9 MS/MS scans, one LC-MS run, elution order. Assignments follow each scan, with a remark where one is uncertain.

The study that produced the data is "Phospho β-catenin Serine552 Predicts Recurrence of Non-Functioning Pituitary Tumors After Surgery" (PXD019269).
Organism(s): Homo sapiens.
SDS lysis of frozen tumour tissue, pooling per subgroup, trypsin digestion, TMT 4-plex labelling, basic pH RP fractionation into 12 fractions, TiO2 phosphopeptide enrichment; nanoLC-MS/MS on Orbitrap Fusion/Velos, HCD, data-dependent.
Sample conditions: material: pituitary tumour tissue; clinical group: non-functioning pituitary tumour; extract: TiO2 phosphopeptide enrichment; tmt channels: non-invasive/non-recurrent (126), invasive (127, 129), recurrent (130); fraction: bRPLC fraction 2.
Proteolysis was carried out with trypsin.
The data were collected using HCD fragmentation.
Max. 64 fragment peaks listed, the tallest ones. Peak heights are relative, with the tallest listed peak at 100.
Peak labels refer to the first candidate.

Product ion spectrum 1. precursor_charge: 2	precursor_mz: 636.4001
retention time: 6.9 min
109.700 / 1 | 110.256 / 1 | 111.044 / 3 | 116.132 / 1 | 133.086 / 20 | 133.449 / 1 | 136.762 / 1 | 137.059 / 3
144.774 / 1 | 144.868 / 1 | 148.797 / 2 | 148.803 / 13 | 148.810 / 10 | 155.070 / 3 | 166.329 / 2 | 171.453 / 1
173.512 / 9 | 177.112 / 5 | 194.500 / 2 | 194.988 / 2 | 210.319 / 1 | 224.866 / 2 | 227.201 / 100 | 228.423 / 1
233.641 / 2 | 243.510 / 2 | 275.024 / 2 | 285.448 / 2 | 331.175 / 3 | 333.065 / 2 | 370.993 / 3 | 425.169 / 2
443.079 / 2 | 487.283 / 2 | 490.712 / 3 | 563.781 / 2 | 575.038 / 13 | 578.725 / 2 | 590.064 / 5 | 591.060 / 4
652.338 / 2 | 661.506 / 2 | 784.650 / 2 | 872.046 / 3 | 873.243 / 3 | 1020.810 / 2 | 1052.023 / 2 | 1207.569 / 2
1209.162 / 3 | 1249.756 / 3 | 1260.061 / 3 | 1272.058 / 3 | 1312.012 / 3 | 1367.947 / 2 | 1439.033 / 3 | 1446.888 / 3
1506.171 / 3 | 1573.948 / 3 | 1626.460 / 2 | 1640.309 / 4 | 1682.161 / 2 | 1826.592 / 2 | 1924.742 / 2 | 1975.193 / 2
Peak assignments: no ion series assigned
Putative peptide: no reliable match

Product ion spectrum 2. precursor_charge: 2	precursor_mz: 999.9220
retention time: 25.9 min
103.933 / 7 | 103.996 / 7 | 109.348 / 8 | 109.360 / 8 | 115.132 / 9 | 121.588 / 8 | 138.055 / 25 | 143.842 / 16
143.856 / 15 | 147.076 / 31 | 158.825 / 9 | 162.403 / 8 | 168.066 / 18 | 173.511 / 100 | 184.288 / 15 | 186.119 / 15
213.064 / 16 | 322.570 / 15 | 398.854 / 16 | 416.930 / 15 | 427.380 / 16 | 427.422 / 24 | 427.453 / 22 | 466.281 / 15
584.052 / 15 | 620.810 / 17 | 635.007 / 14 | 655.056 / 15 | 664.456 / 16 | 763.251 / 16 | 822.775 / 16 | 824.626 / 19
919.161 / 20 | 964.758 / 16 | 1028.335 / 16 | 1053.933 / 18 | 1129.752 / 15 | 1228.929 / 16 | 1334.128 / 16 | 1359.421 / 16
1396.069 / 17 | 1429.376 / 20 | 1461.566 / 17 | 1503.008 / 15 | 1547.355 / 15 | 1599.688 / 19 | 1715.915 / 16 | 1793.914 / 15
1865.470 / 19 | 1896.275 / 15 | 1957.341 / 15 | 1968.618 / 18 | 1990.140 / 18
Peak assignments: no ion series assigned
Putative peptide: unknown

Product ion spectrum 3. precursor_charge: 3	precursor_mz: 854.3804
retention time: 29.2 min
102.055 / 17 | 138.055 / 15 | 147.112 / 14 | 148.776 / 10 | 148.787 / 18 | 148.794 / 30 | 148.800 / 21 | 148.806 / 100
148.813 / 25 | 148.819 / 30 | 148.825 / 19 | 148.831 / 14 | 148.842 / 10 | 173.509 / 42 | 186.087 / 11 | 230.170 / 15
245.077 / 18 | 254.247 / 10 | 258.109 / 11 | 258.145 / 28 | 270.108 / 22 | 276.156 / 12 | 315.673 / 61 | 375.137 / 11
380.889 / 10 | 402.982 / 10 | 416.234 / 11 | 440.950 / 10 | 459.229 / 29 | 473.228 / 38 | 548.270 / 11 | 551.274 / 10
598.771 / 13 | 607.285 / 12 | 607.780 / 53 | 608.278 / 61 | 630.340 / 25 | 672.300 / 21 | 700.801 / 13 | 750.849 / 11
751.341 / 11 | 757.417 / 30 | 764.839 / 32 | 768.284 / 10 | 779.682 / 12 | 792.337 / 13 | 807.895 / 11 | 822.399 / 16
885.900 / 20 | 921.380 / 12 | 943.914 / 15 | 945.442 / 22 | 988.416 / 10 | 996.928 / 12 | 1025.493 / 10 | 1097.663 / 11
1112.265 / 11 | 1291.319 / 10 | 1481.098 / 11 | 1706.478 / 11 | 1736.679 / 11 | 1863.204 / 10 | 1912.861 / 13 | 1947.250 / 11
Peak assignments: no ion series assigned
Putative peptide: none found

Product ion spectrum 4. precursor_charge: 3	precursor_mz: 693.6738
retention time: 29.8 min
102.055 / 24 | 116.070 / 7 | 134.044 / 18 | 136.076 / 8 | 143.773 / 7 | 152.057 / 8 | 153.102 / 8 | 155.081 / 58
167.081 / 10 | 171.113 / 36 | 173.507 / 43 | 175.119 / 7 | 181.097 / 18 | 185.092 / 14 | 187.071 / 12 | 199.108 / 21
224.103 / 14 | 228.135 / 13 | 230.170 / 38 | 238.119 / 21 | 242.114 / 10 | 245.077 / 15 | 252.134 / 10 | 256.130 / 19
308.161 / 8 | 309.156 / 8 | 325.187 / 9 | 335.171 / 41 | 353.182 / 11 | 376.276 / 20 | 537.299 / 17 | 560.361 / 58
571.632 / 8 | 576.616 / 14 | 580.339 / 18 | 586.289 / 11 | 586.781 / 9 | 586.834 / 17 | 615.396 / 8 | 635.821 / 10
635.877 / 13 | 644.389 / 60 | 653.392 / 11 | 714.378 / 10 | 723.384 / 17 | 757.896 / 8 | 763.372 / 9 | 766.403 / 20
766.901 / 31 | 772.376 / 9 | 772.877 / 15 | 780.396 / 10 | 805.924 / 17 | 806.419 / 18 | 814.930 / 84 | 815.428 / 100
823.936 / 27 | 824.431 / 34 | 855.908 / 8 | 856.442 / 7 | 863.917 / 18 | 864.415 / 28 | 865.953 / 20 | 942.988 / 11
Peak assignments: no ion series assigned
Putative peptide: unknown

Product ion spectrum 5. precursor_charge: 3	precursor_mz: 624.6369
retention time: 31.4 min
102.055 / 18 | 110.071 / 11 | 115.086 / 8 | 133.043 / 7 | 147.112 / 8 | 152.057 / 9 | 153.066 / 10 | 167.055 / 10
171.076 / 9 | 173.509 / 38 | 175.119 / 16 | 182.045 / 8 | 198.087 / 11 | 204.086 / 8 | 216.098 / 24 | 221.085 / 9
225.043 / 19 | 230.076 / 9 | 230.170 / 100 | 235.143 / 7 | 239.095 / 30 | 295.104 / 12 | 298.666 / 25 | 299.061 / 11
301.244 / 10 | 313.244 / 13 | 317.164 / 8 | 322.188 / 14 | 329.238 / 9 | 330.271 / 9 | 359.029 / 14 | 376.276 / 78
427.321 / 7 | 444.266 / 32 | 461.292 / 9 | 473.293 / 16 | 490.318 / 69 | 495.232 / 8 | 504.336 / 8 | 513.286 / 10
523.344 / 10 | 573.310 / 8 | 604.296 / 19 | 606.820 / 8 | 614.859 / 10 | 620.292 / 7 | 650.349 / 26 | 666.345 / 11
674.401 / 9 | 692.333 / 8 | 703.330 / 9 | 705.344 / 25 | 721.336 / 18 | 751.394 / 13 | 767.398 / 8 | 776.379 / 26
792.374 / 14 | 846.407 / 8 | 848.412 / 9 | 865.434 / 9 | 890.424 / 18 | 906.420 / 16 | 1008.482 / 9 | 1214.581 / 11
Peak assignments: 175.119 = y(1) +R | 848.412 = y(7) | 329.238 = b(1) +[TMT6plex]-V | 604.296 = b(3) +C[Carbamidomethyl]D | 705.344 = b(4) +T | 776.379 = b(5) +A | 301.244 = a(1) | 133.043 = C(cam) immonium | 230.170 = tag ion
Putative peptide: [TMT6plex]-VC[Carbamidomethyl]DTAFTC[Carbamidomethyl]NSQLAR 0.80

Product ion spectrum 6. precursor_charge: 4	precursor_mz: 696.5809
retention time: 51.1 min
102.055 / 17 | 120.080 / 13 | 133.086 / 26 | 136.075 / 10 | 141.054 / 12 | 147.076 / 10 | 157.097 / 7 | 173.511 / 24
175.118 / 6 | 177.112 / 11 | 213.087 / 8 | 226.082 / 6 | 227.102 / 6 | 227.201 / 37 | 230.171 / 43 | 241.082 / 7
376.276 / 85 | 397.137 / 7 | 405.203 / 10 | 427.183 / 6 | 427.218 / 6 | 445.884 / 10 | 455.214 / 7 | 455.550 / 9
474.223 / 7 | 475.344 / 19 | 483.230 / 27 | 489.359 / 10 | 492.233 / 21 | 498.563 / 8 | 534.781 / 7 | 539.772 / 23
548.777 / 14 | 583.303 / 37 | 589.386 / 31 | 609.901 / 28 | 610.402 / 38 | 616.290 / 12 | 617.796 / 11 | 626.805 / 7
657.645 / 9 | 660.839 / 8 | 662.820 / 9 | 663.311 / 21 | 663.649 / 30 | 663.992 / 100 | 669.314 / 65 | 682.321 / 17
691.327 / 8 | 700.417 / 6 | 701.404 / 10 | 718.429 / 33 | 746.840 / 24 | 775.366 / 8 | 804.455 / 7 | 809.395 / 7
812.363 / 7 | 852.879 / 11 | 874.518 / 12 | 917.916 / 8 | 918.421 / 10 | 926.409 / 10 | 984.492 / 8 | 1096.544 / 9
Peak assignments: 376.276 = y(1) +K[TMT6plex] | 475.344 = y(2) +V | 589.386 = y(3) +N | 718.429 = y(4) +E | 874.518 = y(6) +GV | 583.303 = b(3) +[TMT6plex]-SEH | 809.395 = b(5) +PE | 405.203 = b(5)^2 | 492.233 = b(7)^2 +SS | 1096.544 = b(8) +L | 548.777 = b(8)^2 | 700.417 = y(4)-H2O | 701.404 = y(4)-NH3 | 483.230 = b(7)-H2O^2 | 539.772 = b(8)-H2O^2 | 626.805 = b(10)-H3PO4^2 | 691.327 = b(11)-H3PO4^2 | 102.055 = E immonium | 230.171 = tag ion
Putative peptide: [TMT6plex]-SEHPESSLSS[Phospho]EEETAGVENVK[TMT6plex] 0.40; or [TMT6plex]-SEHPESSLS[Phospho]SEEETAGVENVK[TMT6plex] 0.35; or [TMT6plex]-SEHPESS[Phospho]LSSEEETAGVENVK[TMT6plex] 0.10; or [TMT6plex]-SEHPES[Phospho]SLSSEEETAGVENVK[TMT6plex] 0.10
Too few site-determining ions to place the modification firmly.

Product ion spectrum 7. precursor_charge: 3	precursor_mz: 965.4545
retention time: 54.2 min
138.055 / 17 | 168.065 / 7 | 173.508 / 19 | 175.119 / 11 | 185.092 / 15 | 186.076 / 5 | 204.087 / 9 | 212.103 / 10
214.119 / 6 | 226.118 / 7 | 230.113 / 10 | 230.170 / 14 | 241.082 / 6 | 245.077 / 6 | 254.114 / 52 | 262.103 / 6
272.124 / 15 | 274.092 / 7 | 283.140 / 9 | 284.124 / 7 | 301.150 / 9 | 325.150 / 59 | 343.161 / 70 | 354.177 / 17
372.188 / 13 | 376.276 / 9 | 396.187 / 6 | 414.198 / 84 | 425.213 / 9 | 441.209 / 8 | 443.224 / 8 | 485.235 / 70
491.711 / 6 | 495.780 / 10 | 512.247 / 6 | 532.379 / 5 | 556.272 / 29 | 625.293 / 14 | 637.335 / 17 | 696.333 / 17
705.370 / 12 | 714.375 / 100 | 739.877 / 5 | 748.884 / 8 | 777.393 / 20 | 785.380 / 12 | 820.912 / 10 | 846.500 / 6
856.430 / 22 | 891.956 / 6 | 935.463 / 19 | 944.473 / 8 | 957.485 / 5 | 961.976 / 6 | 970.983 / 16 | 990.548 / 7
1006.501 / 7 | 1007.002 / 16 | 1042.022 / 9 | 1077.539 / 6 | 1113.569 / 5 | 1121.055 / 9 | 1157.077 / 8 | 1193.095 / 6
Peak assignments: 175.119 = y(1) +R | 532.379 = y(2) +K[TMT6plex] | 846.500 = y(6) | 990.548 = y(8) +GS | 495.780 = y(8)^2 | 637.335 = y(11)^2 +PGE | 714.375 = y(13)^2 +PG | 185.092 = b(2) +[Acetyl]-AA | 272.124 = b(3) +S | 343.161 = b(4) +A | 414.198 = b(5) +A | 485.235 = b(6) +A | 556.272 = b(7) +A | 785.380 = b(10) +SAA | 705.370 = y(13)-H2O^2 | 748.884 = y(14)-H3PO4^2 | 777.393 = y(15)-H3PO4^2 | 820.912 = y(16)-H3PO4^2 | 891.956 = y(18)-H3PO4^2 | 935.463 = y(19)-H3PO4^2 | 970.983 = y(20)-H3PO4^2 | 1006.501 = y(21)-H3PO4^2 | 1042.022 = y(22)-H3PO4^2 | 1077.539 = y(23)-H3PO4^2 | 1121.055 = y(24)-H3PO4^2 | 254.114 = b(3)-H2O | 325.150 = b(4)-H2O | 396.187 = b(5)-H2O | 625.293 = b(8)-H2O | 696.333 = b(9)-H2O | 212.103 = GPG internal | 214.119 = AAA internal | 230.113 = ASA internal | 284.124 = PGE internal | 301.150 = ASAA internal | 230.170 = tag ion | 1007.002 = y(21)-H3PO4^2 13C
Putative peptide: [Acetyl]-AASAAAASAAAASAASGS[Phospho]PGPGEGSAGGEK[TMT6plex]R 0.98
Calculated monoisotopic mass: 2893.3406 Da
Backbone bonds with an ion: 13 of 30
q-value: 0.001

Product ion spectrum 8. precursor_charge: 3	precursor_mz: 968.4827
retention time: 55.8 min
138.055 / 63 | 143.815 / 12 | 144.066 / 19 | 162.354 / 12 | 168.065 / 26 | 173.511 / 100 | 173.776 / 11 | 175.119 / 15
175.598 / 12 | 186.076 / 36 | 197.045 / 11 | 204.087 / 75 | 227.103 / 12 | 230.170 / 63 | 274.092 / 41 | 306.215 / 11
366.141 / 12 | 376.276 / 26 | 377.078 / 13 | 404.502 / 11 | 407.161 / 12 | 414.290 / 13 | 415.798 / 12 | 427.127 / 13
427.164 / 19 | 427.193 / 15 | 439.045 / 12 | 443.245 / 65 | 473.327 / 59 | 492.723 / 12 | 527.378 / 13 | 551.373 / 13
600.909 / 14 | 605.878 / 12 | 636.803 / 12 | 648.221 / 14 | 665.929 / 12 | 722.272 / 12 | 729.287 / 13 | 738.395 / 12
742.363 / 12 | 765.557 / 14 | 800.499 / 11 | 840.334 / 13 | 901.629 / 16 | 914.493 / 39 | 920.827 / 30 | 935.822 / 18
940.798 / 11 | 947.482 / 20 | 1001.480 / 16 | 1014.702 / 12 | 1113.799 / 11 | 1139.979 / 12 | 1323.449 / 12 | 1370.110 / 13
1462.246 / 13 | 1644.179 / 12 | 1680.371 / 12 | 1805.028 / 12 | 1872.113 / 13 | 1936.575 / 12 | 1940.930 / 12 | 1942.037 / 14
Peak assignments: 376.276 = y(1) +K[TMT6plex] | 473.327 = y(2) +P | 415.798 = y(3)^2 +K[TMT6plex] | 901.629 = y(4) +A | 1014.702 = y(5) +L | 551.373 = y(6)^2 +S | 600.909 = y(7)^2 +V | 840.334 = b(6) | 443.245 = b(3)-H3PO4 | 742.363 = b(6)-H3PO4 | 935.822 = precursor-H3PO4^3 | 230.170 = tag ion
Putative peptide: [TMT6plex]-SGS[Phospho]PSDNSGAEEM[Oxidation]EVSLAK[TMT6plex]PK[TMT6plex] 0.85
Calculated monoisotopic mass: 2902.4240 Da
Backbone bonds with an ion: 8 of 20

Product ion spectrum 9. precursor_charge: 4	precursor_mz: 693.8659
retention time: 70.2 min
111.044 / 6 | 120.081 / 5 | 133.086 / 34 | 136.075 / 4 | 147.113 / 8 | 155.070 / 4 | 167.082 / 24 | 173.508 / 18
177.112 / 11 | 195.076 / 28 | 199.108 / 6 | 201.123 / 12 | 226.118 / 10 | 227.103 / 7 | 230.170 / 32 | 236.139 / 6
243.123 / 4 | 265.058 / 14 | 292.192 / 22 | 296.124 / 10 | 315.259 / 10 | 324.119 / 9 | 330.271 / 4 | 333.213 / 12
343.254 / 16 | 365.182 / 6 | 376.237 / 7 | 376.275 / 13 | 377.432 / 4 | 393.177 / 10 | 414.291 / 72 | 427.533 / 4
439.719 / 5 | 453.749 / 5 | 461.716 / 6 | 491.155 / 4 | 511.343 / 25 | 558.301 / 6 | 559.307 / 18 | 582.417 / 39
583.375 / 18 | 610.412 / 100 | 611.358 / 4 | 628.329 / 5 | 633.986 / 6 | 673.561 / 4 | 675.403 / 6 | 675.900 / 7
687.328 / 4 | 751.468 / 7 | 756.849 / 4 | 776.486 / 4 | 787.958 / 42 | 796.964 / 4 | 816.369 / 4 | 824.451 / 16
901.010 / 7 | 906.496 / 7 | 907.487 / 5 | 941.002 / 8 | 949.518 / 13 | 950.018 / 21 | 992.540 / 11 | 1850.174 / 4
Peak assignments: no ion series assigned
Putative peptide: not identified